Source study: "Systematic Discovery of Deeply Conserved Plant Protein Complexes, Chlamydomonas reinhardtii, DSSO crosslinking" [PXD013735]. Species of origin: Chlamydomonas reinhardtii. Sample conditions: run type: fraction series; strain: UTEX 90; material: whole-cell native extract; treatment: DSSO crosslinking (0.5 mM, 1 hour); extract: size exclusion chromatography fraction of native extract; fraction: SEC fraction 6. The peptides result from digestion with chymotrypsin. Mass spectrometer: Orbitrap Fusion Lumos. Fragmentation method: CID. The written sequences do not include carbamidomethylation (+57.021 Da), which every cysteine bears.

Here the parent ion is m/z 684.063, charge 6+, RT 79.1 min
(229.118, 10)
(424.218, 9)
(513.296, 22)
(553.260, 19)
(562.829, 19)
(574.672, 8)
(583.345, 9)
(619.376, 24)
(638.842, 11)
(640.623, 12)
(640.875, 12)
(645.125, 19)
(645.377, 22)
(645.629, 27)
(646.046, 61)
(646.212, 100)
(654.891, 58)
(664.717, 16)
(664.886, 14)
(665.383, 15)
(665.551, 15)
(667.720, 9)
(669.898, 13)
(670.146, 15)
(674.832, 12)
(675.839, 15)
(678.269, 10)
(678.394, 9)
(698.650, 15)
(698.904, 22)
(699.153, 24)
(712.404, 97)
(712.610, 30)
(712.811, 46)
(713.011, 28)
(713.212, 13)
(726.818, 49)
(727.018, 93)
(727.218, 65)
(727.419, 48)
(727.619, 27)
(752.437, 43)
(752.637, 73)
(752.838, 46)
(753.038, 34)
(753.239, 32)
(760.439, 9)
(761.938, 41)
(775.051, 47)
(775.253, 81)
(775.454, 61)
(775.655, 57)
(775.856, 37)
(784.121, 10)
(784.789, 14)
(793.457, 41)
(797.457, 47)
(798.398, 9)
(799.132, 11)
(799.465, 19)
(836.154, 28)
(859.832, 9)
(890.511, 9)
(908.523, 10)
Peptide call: VEIKAPGIIARQSVREPLYTGVKAVDALVPIGRGQREL
Confidence in the match: 0.90
Theoretical neutral mass: 4098.3430 Da
Share of listed intensity explained: 34%
Bonds covered: 12 of 37
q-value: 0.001
Protein match: ATP synthase subunit alpha (atpA, Q96550)
Organism: Chlamydomonas reinhardtii
Measured neutral mass: 4098.334 Da
Peak assignments: b2 at 229.12, y9++ at 513.30, y10++ at 562.83, y16+++ at 574.67, b16+++ at 583.35, y11++ at 619.38, y36^6 at 646.05, y36^6 M+1 at 646.21, y12++ at 654.89, y13++ at 712.40, y21+++ at 752.44, b21+++ at 760.44, y14++ at 761.94, y22+++ at 784.79, b22+++ at 793.46, y15++ at 797.46, b23+++ at 836.15, b24+++ at 859.83